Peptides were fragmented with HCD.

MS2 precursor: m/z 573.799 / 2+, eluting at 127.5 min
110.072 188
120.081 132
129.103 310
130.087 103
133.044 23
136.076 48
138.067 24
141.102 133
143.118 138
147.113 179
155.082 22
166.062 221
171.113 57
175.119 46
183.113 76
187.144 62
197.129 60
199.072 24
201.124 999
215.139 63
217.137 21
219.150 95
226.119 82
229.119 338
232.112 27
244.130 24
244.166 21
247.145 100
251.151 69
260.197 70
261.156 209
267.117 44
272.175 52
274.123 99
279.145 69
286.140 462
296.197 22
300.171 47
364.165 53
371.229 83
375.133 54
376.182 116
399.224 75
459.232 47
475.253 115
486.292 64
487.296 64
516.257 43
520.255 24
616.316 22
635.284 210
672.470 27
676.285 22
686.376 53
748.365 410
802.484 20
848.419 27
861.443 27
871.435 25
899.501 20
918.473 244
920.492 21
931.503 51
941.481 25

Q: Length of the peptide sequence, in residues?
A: A total of 10 residues.

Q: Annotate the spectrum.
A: 147.113 -> y1 | 261.156 -> y2 | 376.182 -> y3 | 475.253 -> y4 | 635.284 -> y5 | 748.365 -> y6 | 861.443 -> y7 | 918.473 -> y8 | 229.119 -> b2 | 286.140 -> b3 | 399.224 -> b4 | 129.103 -> y1-H2O | 130.087 -> y1-NH3 | 244.130 -> y2-NH3 | 201.124 -> a2 | 371.229 -> a4 | 143.118 -> internal LG-CO | 171.113 -> internal LG | 274.123 -> internal IC(+57.02) | 375.133 -> internal C(+57.02)VD | 133.044 -> Imm-C(cam)

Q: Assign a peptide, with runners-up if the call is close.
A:
* DLGIIC(+57.02)VDNK: 0.99

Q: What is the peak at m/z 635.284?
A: The signal at m/z 635.284 is annotated y5: the last 5 residues (CVDNK), charge 1+.

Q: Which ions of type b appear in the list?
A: b2, b3 and b4.

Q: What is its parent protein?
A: Endoribonuclease YbeY (YBEY, P58557), residues 36 to 45.